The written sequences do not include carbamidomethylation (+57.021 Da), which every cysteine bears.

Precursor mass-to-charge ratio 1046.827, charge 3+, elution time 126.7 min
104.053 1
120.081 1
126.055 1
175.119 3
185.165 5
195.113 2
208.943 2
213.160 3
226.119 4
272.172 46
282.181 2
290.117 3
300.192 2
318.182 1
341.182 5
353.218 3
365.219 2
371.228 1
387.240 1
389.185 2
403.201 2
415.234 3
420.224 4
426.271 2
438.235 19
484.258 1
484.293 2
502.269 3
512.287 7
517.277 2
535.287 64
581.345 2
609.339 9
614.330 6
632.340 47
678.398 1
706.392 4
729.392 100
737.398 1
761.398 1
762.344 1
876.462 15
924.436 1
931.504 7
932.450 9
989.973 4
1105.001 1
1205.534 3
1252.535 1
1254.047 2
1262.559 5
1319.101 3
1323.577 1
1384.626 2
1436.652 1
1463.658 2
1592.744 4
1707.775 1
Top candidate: VLSAMINSNDDN(+0.98)GVLAGNWSGTYTGGRDPR
Reliability: highly likely
Chemical formula: C131H204N40O48S | Calculated monoisotopic mass: 3137.4472 Da | Protein match: Protein-glutamine gamma-glutamyltransferase E (TGM3, Q08188) | Protein's organism: Homo sapiens | Measured neutral mass: 3137.459 Da
Labelled peaks:
104.053 1 imm M
120.081 1 none
126.055 1 none
175.119 3 y1
185.165 5 a2
195.113 2 none
208.943 2 none
213.160 3 b2
226.119 4 none
272.172 46 y2
282.181 2 b3-H2O
290.117 3 internal-SAM
300.192 2 b3
318.182 1 none
341.182 5 none
353.218 3 b4-H2O
365.219 2 none
371.228 1 b4
387.240 1 none
389.185 2 none
403.201 2 internal-LSAM
415.234 3 none
420.224 4 none
426.271 2 none
438.235 19 none
484.258 1 b5-H2O
484.293 2 none
502.269 3 b5
512.287 7 none
517.277 2 none
535.287 64 none
581.345 2 none
609.339 9 none
614.330 6 none
632.340 47 none
678.398 1 none
706.392 4 none
729.392 100 b7
737.398 1 none
761.398 1 none
762.344 1 none
876.462 15 none
924.436 1 none
931.504 7 none
932.450 9 none
989.973 4 y19++
1105.001 1 y21++
1205.534 3 y23++
1252.535 1 none
1254.047 2 y24-NH3++
1262.559 5 y24++
1319.101 3 y25++
1323.577 1 none
1384.626 2 y26++
1436.652 1 none
1463.658 2 y28++
1592.744 4 none
1707.775 1 none

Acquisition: Sample species: Homo sapiens. Conditions of this sample: material: stimulated saliva; extract: LysC and trypsin digest; method: nano-LC C18 reversed phase, Q Exactive HF, top12 DDA HCD. Proteins were subjected to digestion with trypsin. The fragmentation method was HCD.